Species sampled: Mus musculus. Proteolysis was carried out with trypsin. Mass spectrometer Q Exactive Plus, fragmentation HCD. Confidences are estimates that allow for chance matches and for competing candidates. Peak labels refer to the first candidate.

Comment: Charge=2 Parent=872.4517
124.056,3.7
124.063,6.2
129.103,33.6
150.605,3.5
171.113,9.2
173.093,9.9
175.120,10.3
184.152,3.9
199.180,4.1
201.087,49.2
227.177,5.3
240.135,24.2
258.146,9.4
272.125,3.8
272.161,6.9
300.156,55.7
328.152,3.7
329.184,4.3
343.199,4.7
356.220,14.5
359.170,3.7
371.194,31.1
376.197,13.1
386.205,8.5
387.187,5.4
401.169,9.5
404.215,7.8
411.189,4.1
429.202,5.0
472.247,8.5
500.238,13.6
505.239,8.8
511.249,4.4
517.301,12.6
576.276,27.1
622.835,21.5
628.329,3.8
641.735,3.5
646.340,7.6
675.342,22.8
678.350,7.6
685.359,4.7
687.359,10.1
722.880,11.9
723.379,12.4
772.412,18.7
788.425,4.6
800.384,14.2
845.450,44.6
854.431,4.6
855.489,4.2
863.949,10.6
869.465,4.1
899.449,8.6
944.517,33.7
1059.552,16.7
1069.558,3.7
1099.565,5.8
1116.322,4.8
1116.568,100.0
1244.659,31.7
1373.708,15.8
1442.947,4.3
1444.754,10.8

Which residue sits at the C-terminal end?
R (arginine).

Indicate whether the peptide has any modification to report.
No.

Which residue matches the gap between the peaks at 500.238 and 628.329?
A gap of 128.091 fits lysine (K), residue mass 128.095.

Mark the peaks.
y1 at 175.120, y3 at 376.197, y4 at 505.239, y5 at 576.276, y6 at 675.342, y7 at 788.425, y8 at 845.450, y9 at 944.517, y10 at 1059.552, y11 at 1116.568, y12 at 1244.659, y12^2 at 622.835, y13 at 1373.708, y13^2 at 687.359, y14 at 1444.754, y14^2 at 722.880, y15^2 at 772.412, b2 at 201.087, b3 at 300.156, b4 at 371.194, b5 at 500.238, b6 at 628.329, b7 at 685.359, b8 at 800.384, b9 at 899.449, b11 at 1069.558, y3-NH3 at 359.170, y13-H2O^2 at 678.350, a2 at 173.093, a3 at 272.161, a4 at 343.199, precursor-NH3^2 at 863.949, int VA at 171.113, int EK-H2O at 240.135, int EK at 258.146, int GDV at 272.125, int AEK at 329.184, int AEKG at 386.205, int EVAE at 429.202, y14^2 iso1 at 723.379

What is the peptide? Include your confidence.
AEVAEKGDVGLVAENSR
Assignment confidence: 0.99

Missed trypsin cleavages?
1, after K6.

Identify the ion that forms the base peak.
The peak at m/z 1116.568 is assigned to y11, which represents the last 11 residues (GDVGLVAENSR), charge 1+.

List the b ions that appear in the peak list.
b2, b3, b4, b5, b6, b7, b8, b9 and b11.

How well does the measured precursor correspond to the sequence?
The mass error is +5.1 ppm, as the calculated m/z is 872.4472.